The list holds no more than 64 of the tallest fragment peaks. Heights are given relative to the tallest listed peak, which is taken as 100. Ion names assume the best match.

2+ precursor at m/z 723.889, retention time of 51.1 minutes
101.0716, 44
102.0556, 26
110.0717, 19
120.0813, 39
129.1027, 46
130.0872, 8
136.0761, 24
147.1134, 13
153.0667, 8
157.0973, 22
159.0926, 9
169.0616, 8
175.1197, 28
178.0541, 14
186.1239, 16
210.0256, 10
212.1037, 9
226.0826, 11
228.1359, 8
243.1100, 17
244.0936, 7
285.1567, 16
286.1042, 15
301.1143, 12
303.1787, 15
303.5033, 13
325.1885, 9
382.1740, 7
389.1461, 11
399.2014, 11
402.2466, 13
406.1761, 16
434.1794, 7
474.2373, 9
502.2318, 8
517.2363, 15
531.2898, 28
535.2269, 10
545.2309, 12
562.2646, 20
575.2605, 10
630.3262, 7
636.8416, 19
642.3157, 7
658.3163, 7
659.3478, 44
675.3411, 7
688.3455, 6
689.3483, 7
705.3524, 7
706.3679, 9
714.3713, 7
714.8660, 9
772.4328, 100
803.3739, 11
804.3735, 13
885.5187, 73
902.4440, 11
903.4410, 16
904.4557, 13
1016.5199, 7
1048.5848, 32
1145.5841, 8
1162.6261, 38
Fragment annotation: {"175.1197": "y1 +R", "303.1787": "y2 +Q", "402.2466": "y3 +V", "531.2898": "y4 +E", "659.3478": "y5 +Q", "772.4328": "y6 +L", "885.5187": "y7 +I", "1048.5848": "y8 +Y", "1162.6261": "y9 +N", "157.0973": "b2 +GV", "285.1567": "b3 +Q", "399.2014": "b4 +N", "562.2646": "b5 +Y", "636.8416": "y10-H2O^2", "382.1740": "b4-NH3", "658.3163": "b6-NH3", "129.1027": "a2", "228.1359": "int VQ", "243.1100": "int QN", "406.1761": "int QNY", "101.0716": "immonium Q", "102.0556": "immonium E", "136.0761": "immonium Y"}
Interpretation: GVQNYILQEVQR
Assignment confidence: confident
PTMs: none
Bonds covered: 10 of 11

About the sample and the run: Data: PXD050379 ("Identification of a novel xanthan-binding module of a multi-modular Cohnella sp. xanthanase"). The sample was prepared from Cohnella sp. Experimental condition: strain: 56 VKM B-36720; genome: JAZDQE000000000; material: culture supernatant (secretome); extract: in-gel tryptic digest. enzyme=trypsin. Run on Q Exactive HF, fragmented with HCD.